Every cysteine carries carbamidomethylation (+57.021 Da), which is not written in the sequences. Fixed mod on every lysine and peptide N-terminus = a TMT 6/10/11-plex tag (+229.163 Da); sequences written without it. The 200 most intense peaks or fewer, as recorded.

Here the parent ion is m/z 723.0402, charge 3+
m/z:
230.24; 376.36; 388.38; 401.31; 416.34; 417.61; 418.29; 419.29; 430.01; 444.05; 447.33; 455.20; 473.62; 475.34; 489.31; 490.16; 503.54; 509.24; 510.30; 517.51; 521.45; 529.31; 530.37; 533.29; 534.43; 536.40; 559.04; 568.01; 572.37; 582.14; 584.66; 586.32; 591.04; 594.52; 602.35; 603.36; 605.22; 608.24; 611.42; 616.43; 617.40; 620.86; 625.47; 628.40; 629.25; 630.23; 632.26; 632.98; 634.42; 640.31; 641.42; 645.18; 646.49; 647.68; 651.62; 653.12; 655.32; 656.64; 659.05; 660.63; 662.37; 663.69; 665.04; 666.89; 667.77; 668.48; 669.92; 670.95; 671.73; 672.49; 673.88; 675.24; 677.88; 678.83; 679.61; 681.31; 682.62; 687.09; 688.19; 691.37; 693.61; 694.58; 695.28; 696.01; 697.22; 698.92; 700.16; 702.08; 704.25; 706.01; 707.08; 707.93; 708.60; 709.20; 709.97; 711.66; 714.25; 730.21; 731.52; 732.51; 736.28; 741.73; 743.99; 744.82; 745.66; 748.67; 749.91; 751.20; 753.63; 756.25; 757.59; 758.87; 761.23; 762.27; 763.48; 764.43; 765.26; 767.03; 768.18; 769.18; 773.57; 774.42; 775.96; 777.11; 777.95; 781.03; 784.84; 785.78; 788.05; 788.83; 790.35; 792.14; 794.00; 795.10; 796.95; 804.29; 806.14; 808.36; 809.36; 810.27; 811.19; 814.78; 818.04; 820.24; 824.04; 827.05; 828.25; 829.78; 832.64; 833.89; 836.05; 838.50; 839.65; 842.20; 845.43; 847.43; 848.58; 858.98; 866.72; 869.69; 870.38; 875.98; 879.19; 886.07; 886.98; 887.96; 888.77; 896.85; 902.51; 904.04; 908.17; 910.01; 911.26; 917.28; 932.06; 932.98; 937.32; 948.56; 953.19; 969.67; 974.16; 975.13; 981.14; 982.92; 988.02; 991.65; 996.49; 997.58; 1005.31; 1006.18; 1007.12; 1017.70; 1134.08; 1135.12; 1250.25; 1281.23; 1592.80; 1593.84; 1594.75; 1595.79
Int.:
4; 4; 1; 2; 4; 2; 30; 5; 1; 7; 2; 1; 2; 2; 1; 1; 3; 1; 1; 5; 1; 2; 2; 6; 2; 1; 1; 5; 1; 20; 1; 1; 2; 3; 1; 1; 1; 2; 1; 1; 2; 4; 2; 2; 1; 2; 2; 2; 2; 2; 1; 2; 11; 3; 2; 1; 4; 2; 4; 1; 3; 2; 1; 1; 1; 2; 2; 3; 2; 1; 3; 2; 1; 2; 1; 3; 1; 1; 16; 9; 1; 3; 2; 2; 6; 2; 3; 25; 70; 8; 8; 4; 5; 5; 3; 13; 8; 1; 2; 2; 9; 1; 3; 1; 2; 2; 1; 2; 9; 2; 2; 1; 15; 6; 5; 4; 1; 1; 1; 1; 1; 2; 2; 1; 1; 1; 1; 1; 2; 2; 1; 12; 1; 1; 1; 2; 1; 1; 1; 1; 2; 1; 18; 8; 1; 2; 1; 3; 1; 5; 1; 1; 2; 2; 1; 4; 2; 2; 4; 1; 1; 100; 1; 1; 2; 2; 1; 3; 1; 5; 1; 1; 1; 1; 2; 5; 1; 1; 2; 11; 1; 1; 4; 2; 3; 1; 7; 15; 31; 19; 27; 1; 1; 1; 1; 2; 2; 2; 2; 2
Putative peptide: WLKFEEDVEDGGER
Posterior probability: 0.99
PTMs: only the fixed ones
Elemental formula: C91[13C]8H149N21[15N]2O31
Error: -0.5 ppm
Bond coverage: 9 of 13
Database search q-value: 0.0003
Measured neutral mass: 2166.099 Da
Residues whose order the peaks leave open: K3-E5, G12-R14
Fragment ions:
* 704.25 = b7++
* 1005.31 = y9
* 418.29 = y4
* 582.14 = b5++
* 1006.18 = y9 M+1
* 818.04 = b9++
* 761.23 = y7
* 646.49 = b6++
* 753.63 = b8++
* 533.29 = y5
* 762.27 = y7 M+1
* 904.04 = b11++
* 419.29 = y4 M+1
* 416.34 = b1
* 662.37 = y6
* 529.31 = b2
* 534.43 = y5 M+1

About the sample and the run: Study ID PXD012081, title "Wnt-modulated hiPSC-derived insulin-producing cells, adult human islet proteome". The origin of the sample is Homo sapiens. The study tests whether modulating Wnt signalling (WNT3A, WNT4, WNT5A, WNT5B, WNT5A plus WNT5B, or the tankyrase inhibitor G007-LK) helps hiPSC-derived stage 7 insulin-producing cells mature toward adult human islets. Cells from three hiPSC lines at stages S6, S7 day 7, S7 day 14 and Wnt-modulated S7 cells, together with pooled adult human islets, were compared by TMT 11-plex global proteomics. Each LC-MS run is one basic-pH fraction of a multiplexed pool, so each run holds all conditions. The sample: run type: fraction series; material: hiPSC-derived pancreatic endocrine cells and adult pancreatic islets (mixed in TMT pool); extract: basic pH reversed-phase peptide fraction. Protein cleavage by trypsin. Spectra from Orbitrap Fusion, fragmentation method CID. Fragment masses are of low resolution, good to about 0.5 m/z.